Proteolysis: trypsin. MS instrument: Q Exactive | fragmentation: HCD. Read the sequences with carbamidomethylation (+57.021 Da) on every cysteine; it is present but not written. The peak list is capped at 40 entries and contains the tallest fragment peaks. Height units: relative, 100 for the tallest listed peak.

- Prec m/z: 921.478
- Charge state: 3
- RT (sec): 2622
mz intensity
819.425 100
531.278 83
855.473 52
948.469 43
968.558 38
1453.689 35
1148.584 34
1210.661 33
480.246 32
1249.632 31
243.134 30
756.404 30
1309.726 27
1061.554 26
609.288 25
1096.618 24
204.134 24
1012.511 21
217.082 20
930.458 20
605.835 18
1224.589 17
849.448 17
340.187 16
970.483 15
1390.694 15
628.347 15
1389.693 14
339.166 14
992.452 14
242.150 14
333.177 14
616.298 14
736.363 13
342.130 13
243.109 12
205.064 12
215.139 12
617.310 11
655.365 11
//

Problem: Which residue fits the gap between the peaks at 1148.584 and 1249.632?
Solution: The distance between the peaks is 101.048, which fits the residue mass of threonine (T), 101.048.

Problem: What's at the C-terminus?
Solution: Lysine (K).

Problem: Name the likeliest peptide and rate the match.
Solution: YLTHLQVLQNVGM[Oxidation]TSIEPIEFEGK
Reliability: secure
Alternatives: none found

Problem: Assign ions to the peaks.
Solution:
y7: 819.425
y9²⁺: 531.278
b7: 855.473
y8: 948.469
b8: 968.558
y13: 1453.689
y10: 1148.584
b10: 1210.661
y4: 480.246
y11: 1249.632
int(IE): 243.134
b6: 756.404
b11: 1309.726
y9: 1061.554
y5: 609.288
b9: 1096.618
y2: 204.134
b18-NH3²⁺: 1012.511
y8-H2O: 930.458
b10²⁺: 605.835
int(IEP): 340.187
y13-CH4SO iso1: 1390.694
b5: 628.347
y13-CH4SO: 1389.693
int(LQ): 242.150
y3: 333.177
int(PIEFE): 616.298
int(QN): 243.109
int(GM[Oxidation]): 205.064
int(LT): 215.139
b11²⁺: 655.365

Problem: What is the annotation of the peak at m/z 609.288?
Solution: m/z 609.288 represents y5, namely the last 5 residues (EFEGK), charge 1+.

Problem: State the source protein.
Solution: Saccharopine dehydrogenase (Cst_c17970, L7VPQ1, Thermoclostridium stercorarium), residues 256 to 279.

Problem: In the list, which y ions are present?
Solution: y2, y3, y4, y5, y7, y8, y9, y10, y11 and y13.

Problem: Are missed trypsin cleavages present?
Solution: None were missed.